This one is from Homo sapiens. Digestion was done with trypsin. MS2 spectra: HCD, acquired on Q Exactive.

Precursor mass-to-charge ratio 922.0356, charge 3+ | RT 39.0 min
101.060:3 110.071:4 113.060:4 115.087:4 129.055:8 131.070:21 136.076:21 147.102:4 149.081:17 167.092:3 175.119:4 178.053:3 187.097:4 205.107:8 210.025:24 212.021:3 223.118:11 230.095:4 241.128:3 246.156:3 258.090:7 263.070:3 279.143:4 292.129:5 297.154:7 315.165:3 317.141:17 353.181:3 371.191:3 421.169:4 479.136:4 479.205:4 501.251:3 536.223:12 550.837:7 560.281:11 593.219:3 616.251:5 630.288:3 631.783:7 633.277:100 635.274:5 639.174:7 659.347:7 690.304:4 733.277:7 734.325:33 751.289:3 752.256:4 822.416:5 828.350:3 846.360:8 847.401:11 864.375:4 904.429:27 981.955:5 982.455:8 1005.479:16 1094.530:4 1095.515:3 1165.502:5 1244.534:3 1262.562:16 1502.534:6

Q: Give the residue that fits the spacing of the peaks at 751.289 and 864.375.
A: With a residue mass of 113.084, leucine or isoleucine (L/I) matches the gap of 113.086.

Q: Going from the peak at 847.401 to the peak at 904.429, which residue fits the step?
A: The spacing comes out at 57.028. That corresponds to glycine (G), residue mass 57.021.

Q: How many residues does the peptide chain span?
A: 26 amino acid residues.

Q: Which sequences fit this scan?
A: AGYEGDGTLC(+57.02)SEM(+15.99)DPC(+57.02)TGLTPGGC(+57.02)SR
Match confidence: 0.99
Other contenders: none close

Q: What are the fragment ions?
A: 136.08: Y immonium, 175.12: y1+, 230.10: int PC(+57.02)-CO, 258.09: int PC(+57.02), 263.07: int M(+15.99)D, 292.13: b3+, 317.14: y6++, 421.17: b4+, 479.21: y4+, 536.22: y5+, 593.22: b6+, 616.25: y6-NH3+, 630.29: int PC(+57.02)TGLT, 631.78: y12++, 633.28: y6+, 733.28: b8-H2O+, 734.33: y7+, 751.29: b8+, 846.36: b9-H2O+, 847.40: y8+, 864.38: b9+, 904.43: y9+, 1005.48: y10+, 1165.50: y11+, 1244.53: y12-H2O+, 1262.56: y12+, 1502.53: b14+

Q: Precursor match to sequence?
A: Against the calculated m/z of 922.0366, the error is -1.1 ppm.

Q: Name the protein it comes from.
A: Stabilin-2 (STAB2, Q8WWQ8), residues 856 to 881.

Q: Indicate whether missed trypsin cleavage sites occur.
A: None were missed.